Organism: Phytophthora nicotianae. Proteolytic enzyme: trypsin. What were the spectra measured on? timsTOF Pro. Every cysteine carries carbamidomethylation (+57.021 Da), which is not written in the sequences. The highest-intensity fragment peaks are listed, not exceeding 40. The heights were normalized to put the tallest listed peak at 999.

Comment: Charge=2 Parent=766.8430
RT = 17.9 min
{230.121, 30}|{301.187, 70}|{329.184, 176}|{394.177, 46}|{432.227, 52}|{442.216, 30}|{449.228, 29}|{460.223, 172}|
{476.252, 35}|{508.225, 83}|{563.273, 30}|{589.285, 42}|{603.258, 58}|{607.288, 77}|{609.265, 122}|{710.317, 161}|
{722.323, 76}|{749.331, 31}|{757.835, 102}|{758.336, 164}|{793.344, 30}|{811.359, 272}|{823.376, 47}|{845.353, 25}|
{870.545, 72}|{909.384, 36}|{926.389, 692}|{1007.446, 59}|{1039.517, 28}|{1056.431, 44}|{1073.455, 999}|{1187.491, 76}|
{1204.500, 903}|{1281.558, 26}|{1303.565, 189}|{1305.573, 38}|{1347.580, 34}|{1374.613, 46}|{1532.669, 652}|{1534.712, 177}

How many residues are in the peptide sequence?
A total of 14 residues.

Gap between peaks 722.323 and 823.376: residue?
Delta = 101.053; match: threonine (T) (residue mass 101.048).

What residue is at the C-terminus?
Lysine, K.

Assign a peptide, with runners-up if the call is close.
ASAVMFDTTTNSCK
Probability correct: 0.99

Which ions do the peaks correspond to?
1073.455 y9, 1204.500 y10, 926.389 y8, 1532.669 prec, 811.359 y7, 1303.565 y11, 329.184 b4, 460.223 b5, 758.336 prec-NH3(2+), 710.317 y6, 609.265 y5, 757.835 prec-H2O(2+), 508.225 y4, 607.288 b6, 1187.491 y10-NH3, 722.323 b7, 301.187 a4, 1007.446 b10-H2O, 432.227 a5, 823.376 b8, 1374.613 y12, 394.177 y3, 1056.431 y9-NH3, 589.285 b6-H2O, 442.216 b5-H2O, 793.344 y7-H2O

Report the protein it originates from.
Uncharacterized protein (AM587_10004340, A0A0W8CW84), residues 1011 to 1024; the same sequence is also encoded elsewhere (other genes: 2).

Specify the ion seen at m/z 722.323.
The peak at m/z 722.323 is assigned to b7, which represents the first 7 residues (ASAVMFD), charge 1+.

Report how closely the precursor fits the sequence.
The calculated m/z equals 766.8396; accordingly, the error equals +4.4 ppm.